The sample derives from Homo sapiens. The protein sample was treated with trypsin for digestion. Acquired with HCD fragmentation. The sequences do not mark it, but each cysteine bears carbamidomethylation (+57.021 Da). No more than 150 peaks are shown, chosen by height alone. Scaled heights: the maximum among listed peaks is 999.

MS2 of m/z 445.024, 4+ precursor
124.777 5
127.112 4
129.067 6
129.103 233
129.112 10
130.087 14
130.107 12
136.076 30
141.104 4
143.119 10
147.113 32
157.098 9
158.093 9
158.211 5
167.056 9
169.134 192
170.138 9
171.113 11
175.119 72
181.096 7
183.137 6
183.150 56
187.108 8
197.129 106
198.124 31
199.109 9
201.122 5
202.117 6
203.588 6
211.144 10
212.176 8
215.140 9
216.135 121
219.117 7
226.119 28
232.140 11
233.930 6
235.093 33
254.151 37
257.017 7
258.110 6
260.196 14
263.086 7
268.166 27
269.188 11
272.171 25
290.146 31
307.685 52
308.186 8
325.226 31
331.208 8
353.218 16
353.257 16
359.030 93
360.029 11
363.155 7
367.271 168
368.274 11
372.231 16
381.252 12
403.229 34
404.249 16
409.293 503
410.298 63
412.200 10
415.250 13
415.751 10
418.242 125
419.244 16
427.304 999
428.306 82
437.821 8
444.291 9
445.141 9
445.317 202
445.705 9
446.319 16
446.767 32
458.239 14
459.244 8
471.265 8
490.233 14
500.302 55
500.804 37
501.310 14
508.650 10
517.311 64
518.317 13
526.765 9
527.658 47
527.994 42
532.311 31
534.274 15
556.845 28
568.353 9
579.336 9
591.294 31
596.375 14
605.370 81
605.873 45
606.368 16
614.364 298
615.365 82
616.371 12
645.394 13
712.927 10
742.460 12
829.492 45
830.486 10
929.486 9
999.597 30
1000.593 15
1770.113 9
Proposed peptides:
* PVGVSKPIGISKPVSVGR: 0.99
Elemental formula: C80H141N23O22 | Bonds covered: 14 of 17 | Source protein: Zinc finger protein 512B (ZNF512B, Q96KM6) | Location: 203-220 | Protein's organism: Homo sapiens | Neutral mass: 1776.067 Da | Stretches of unproven order: P1-V2, S5-K6, G9-I10
Annotation: 158.093 -> y1-NH3, 169.134 -> a2, 170.138 -> a2 M+1, 175.119 -> y1, 197.129 -> b2, 232.140 -> y2, 254.151 -> b3, 268.166 -> internal PIG, 307.685 -> y6++, 308.186 -> y6++ M+1, 325.226 -> a4, 331.208 -> y3, 353.218 -> b4, 381.252 -> internal PIGI, 415.250 -> y8++, 415.751 -> y8++ M+1, 418.242 -> y4, 419.244 -> y4 M+1, 500.302 -> y10++, 500.804 -> y10++ M+1, 501.310 -> y10++ M+2, 508.650 -> y15+++, 517.311 -> y5, 518.317 -> y5 M+1, 527.658 -> y16+++, 527.994 -> y16+++ M+1, 556.845 -> y11++, 596.375 -> internal PIGISK, 605.370 -> y12++, 605.873 -> y12++ M+1, 614.364 -> y6, 615.365 -> y6 M+1, 616.371 -> y6 M+2, 742.460 -> y7, 829.492 -> y8, 999.597 -> y10, 1000.593 -> y10 M+1